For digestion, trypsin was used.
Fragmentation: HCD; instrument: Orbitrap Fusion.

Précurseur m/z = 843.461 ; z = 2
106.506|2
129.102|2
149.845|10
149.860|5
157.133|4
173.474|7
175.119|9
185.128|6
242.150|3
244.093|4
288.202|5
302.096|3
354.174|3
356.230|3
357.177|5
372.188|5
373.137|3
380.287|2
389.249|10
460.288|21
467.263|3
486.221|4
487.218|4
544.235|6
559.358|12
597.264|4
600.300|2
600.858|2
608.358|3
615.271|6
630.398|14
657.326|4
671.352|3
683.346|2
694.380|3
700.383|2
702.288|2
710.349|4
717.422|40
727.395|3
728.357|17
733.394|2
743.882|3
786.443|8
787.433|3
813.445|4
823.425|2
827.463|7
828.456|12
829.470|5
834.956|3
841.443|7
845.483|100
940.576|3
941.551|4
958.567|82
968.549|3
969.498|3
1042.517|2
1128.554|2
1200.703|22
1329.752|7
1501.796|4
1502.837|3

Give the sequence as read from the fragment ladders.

The neutral mass calculated from the precursor m/z 843.461 and charge 2+ is 1684.907 Da.

y series, read from the C-terminus, beginning at water plus a proton (19.018):
y1 175.119: +156.101 = R
y2 288.202: +113.083 = L/I
y3 389.249: +101.047 = T
y4 460.288: +71.039 = A
y5 559.358: +99.070 = V
y6 630.398: +71.040 = A
y7 717.422: +87.024 = S
y8 845.483: +128.061 = Q
y9 958.567: +113.084 = L/I
y? 1200.703: +242.136 = a mass that would fit E + L/I, or K + N
y? 1329.752: +129.049 = E
y? 1501.796: +172.044 = a mass that would fit D + G
Last y -> MH+ (whole peptide): 184.12 = a mass that would fit A + L/I

The b ions, taken from the N-terminus, build up from a proton (1.007):
b2 185.128: +184.121 = a mass that would fit A + L/I
b3 242.150: +57.022 = G
b4 357.177: +115.027 = D
b5 486.221: +129.044 = E
b? 728.357: +242.136 = a mass that would fit E + L/I, or K + N
b? 841.443: +113.086 = L/I
b? 969.498: +128.055 = Q

Combined: [gap 184.121]GDE[gap 242.136]LQSAVATLR. These steps give only the mass of each gap. L = Leu or Ile.

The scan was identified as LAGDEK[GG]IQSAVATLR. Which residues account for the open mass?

The gap of 184.121 is LA, calculated 184.121.
The gap of 242.136 is K[GG], calculated 242.138.
Whole peptide: calculated 1684.911 Da, measured 1684.907.

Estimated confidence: 0.99
Explained peaks:
157.133: a(2)
175.119: y(1)
185.128: b(2)
242.150: b(3)
244.093: int AGD
288.202: y(2)
302.096: int GDE
354.174: int EK[GG]-18
356.230: int K[GG]I
357.177: b(4)
372.188: int EK[GG]
373.137: int AGDE
389.249: y(3)
460.288: y(4)
486.221: b(5)
487.218: int DEK[GG]
544.235: int GDEK[GG]
559.358: y(5)
600.300: int DEK[GG]I
600.858: y(10)(2+)
630.398: y(6)
710.349: b(6)-18
717.422: y(7)
728.357: b(6)
813.445: a(7)
823.425: b(7)-18
827.463: y(8)-18
828.456: y(8)-17
834.956: precursor-17(2+)
841.443: b(7)
845.483: y(8)
941.551: y(9)-17
958.567: y(9)
969.498: b(8)
1200.703: y(10)
1329.752: y(11)
1501.796: y(13)